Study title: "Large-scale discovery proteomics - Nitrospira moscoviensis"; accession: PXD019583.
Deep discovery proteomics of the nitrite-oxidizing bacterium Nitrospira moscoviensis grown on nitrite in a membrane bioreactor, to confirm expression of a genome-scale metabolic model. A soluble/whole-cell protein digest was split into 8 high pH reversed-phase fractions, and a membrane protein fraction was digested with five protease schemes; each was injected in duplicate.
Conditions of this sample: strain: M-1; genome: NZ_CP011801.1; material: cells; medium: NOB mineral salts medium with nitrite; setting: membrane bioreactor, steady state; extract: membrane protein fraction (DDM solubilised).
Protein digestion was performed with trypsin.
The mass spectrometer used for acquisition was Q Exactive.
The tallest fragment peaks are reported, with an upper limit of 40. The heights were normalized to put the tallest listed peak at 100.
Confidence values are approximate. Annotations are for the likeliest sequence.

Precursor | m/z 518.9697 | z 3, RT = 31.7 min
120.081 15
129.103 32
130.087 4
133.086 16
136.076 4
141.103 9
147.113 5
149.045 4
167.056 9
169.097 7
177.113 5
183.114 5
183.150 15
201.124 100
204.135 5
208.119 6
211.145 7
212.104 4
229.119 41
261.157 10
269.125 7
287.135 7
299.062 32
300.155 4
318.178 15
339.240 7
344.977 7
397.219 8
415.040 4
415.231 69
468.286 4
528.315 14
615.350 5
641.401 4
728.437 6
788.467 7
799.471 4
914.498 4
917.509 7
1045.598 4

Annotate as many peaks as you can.
120.081 = Imm-F, 129.103 = y1-H2O, 130.087 = y1-NH3, 141.103 = internal-AP-CO, 147.113 = y1, 169.097 = internal-AP, 183.150 = internal-PL-CO, 201.124 = a2, 204.135 = y2, 208.119 = y5++, 211.145 = internal-PL, 212.104 = internal-PGG, 229.119 = b2, 261.157 = y3, 269.125 = internal-PGGG, 300.155 = b3, 318.178 = y4, 339.240 = internal-PLK, 415.231 = y5, 468.286 = internal-PLKE, 528.315 = y6, 615.350 = internal-PLKEF, 641.401 = y7, 728.437 = internal-PLKEFI, 788.467 = y8, 914.498 = b8, 917.509 = y9, 1045.598 = y10

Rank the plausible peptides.
#1 DLAPLKEFILPGGGK | 99%

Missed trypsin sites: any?
Count: 1. Location: after K6.